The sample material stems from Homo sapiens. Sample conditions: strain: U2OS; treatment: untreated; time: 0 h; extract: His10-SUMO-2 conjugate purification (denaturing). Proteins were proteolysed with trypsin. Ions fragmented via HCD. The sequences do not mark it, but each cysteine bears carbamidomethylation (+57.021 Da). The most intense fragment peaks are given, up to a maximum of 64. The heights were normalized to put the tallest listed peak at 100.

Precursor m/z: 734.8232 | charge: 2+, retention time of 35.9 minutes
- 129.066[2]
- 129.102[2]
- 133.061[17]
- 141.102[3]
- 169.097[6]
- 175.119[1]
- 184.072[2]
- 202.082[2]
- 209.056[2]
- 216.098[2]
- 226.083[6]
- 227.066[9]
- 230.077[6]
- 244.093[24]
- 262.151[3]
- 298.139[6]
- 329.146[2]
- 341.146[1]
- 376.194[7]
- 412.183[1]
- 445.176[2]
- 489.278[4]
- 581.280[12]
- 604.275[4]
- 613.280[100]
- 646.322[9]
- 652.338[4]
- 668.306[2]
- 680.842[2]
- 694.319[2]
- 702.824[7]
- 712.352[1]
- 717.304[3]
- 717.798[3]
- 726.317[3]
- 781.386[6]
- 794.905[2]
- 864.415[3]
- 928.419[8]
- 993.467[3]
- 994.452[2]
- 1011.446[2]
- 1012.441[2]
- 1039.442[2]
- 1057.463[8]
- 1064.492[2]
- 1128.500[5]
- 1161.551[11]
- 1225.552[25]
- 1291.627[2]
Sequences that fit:
#1 DQPAEM[Oxidation]EYLNSR - 0.99
Mods: oxidation on M6
Monoisotopic mass: 1467.6300 Da
Precursor mass error: +1.3 ppm
Share of listed intensity explained: 79%
Taxon: Homo sapiens
Measured neutral mass: 1467.632 Da
Assignments: 175.119 is y1, 262.151 is y2, 376.194 is y3, 489.278 is y4, 652.338 is y5, 781.386 is y6, 928.419 is y7, 1057.463 is y8, 1128.500 is y9, 1225.552 is y10, 613.280 is y10^2+, 244.093 is b2, 341.146 is b3, 412.183 is b4, 993.467 is y8-CH4SO, 1161.551 is y10-CH4SO, 581.280 is y10-CH4SO^2+, 604.275 is y10-H2O^2+, 668.306 is y11-H2O^2+, 226.083 is b2-H2O, 227.066 is b2-NH3, 216.098 is a2, 702.824 is precursor-CH4SO^2+, 141.102 is int. PA-CO, 169.097 is int. PA, 184.072 is int. NS-H2O, 202.082 is int. NS, 298.139 is int. PAE, 445.176 is int. PAEM[Oxidation]